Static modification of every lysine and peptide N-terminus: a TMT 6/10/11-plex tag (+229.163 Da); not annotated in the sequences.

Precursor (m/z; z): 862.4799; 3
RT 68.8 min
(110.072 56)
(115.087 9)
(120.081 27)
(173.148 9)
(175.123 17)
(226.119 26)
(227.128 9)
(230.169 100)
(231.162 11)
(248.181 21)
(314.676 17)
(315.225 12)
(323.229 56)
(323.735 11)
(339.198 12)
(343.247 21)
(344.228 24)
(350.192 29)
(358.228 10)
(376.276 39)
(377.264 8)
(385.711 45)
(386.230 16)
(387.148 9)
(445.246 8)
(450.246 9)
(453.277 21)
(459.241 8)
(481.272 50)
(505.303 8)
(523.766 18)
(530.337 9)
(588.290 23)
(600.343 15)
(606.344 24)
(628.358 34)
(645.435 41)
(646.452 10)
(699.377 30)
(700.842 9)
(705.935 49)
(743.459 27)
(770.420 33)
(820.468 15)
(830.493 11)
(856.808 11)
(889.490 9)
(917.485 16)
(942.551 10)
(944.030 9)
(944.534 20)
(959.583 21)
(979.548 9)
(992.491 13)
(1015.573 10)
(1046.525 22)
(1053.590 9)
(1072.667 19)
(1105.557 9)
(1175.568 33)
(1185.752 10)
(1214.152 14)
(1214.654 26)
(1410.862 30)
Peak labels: 110.072 immonium H; 120.081 immonium F; 226.119 internal PQ; 230.169 tag ion; 314.676 b4++; 350.192 b5++; 376.276 y1; 385.711 b6++; 453.277 a3; 459.241 b7++; 481.272 b3; 523.766 b8++; 588.290 b9++; 699.377 b5; 700.842 b11++; 705.935 y10++; 743.459 y4-NH3; 770.420 b6; 856.808 precursor-NH3+++; 889.490 a7; 917.485 b7; 942.551 y6-NH3; 944.030 y14++; 959.583 y6; 979.548 y15++; 1046.525 b8; 1072.667 y7; 1175.568 b9; 1185.752 y8; 1410.862 y10
Top hit: GGHFAAFEEPQLLAQDIRK
Estimated confidence: 99%
Modified residues: only the fixed ones
Elemental formula: C112[13C]8H187N29[15N]2O32
Monoisotopic mass: 2584.4168 Da
Matched intensity: 60%
Bonds covered: 11 of 18
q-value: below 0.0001
Organism: Equus caballus

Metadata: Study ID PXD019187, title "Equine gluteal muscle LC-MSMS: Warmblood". The biological material was derived from Equus caballus. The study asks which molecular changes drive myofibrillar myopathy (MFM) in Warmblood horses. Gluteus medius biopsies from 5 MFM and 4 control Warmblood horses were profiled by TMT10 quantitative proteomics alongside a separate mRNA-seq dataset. Conditions of this sample: strain: Warmblood; material: gluteus medius muscle; mixed groups: myofibrillar myopathy and control horses in one TMT10 set; extract: RIPA buffer protein extract, tryptic peptides. The peptides result from digestion with trypsin. The experiment used Q Exactive HF as its mass spectrometer.